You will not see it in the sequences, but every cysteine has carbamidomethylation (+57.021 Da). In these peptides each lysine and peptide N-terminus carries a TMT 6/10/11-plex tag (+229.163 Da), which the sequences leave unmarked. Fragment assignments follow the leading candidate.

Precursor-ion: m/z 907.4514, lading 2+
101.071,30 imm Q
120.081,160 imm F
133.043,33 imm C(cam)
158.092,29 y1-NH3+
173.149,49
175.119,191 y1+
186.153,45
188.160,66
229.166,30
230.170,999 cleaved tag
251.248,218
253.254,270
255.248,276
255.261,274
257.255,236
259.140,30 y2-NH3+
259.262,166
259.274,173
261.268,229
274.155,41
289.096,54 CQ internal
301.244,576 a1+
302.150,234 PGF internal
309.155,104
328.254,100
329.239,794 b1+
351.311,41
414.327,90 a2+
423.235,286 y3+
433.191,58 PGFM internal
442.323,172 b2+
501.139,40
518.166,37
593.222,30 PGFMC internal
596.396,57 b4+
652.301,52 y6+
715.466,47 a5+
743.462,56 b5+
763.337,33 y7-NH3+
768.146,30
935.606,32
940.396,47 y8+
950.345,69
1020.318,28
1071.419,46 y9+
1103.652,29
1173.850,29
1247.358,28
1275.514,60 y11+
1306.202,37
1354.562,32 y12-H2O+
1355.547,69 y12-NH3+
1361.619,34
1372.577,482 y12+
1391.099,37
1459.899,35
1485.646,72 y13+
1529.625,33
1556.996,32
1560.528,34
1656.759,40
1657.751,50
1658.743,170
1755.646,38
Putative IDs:
  VIPGFMCQGGDFTR (high)
Molecular formula: C77[13C]4H125N20[15N]O22S2 | Calculated mass: 1812.8854 Da | Error: +1.6 ppm | Intensity explained: 60% | Backbone bonds with an ion: 9 of 13 | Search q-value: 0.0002 | Taxon: Mytilus galloprovincialis | Neutral mass: 1812.888 Da | Order not shown by the fragments: C7-Q8, G9-D11, F12-T13

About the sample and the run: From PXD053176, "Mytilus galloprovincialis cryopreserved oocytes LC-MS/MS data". Sampled organism(s): Mytilus galloprovincialis. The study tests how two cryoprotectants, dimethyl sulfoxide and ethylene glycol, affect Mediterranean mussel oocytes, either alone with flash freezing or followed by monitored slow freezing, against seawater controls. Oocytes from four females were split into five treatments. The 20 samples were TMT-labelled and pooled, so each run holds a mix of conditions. Conditions of this sample: material: oocytes; multiplexed conditions: seawater control, DMSO 1.5 M, ethylene glycol 1.5 M, each cryoprotectant with flash freezing or monitored slow freezing; fraction: 6. Digestion was done with trypsin. The mass spectrometer was LTQ Orbitrap Elite.